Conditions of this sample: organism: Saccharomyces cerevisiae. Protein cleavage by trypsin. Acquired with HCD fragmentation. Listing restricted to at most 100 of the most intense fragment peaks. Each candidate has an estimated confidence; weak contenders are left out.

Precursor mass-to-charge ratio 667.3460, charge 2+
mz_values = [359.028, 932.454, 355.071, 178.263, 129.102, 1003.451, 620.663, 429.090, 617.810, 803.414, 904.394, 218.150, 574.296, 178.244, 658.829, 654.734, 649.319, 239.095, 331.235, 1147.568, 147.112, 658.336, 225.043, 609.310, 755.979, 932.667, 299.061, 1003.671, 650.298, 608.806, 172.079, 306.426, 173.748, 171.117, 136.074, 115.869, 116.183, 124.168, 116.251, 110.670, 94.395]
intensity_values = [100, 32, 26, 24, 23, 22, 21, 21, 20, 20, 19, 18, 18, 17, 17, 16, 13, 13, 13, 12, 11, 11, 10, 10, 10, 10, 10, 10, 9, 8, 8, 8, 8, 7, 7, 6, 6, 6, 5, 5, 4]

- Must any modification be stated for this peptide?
  Nope.

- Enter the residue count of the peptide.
  12 residues.

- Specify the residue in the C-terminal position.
  K (lysine).

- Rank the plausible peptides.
  VSSKEDEEVLAK [99%]

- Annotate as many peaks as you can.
  y1-H2O: 129.102
y1: 147.112
y2: 218.150
y3: 331.235
y10++: 574.296
y11-H2O++: 608.806
y11-H2O++ isotope: 609.310
y11++: 617.810
prec-H2O++: 658.336
prec-NH3++: 658.829
y7: 803.414
b8: 904.394
y8: 932.454
b9: 1003.451
y10: 1147.568

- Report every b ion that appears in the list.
  b8 and b9.

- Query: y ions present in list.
  y1, y2, y3, y7, y8, y10 and y11.

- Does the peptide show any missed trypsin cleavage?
  Uncut after K4; total 1.